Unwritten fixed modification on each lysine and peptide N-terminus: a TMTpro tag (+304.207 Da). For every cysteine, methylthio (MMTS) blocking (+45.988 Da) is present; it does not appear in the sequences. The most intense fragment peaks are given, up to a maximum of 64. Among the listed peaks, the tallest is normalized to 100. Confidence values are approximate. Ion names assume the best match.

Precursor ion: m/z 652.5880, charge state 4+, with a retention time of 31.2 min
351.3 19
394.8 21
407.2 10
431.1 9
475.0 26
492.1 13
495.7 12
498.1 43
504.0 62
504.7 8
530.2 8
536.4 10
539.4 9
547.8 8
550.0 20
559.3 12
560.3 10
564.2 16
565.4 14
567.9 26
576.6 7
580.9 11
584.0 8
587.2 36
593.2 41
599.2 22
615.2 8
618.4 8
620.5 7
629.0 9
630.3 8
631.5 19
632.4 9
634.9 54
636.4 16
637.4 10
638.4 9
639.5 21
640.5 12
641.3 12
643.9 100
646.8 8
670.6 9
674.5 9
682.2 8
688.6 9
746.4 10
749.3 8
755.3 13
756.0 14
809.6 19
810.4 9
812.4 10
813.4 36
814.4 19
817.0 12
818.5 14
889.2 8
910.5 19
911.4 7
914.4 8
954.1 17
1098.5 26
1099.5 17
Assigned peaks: 587.2 -> y5, 813.4 -> y7 +PE, 914.4 -> y8 +T, 1098.5 -> y10 +PS, 550.0 -> y10 2+, 593.2 -> y11 2+ +S, 809.6 -> y12 2+ +K, 910.5 -> y14 2+ +SD, 954.1 -> y15 2+ +S, 682.2 -> y16 3+ +H, 749.3 -> y18 3+ +SD, 564.2 -> b3 +GSD, 351.3 -> b4 2+ +H, 394.8 -> b5 2+ +S, 495.7 -> b7 2+ +SD, 755.3 -> b9 2+ +KS, 504.0 -> b9 3+, 431.1 -> b2-H2O, 536.4 -> a3 or b10 3+, 814.4 -> y7 iso1, 1099.5 -> y10 iso1
Shortlist:
1. GSDHSSDKSPSTPEQGVQR: 99%
Modified residues: only the fixed ones | Mass error: +1.8 ppm | Matched intensity: 40% | Bonds covered: 10 of 18 | Taxon: Homo sapiens | Residues the ladder does not order: S2-D3, S6-D7, P10-S11, P13-E14, Q15-R19

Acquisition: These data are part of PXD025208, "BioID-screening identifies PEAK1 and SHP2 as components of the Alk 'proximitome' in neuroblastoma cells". The sample comes from Homo sapiens. Recorded for this sample: strain: neuroblastoma cell line expressing inducible ALK-BirA*; material: cells; extract: streptavidin pull-down of biotinylated proteins. Protease: trypsin. Setup: Orbitrap Fusion Lumos, CID. Expect fragment mass errors of up to 0.5 m/z.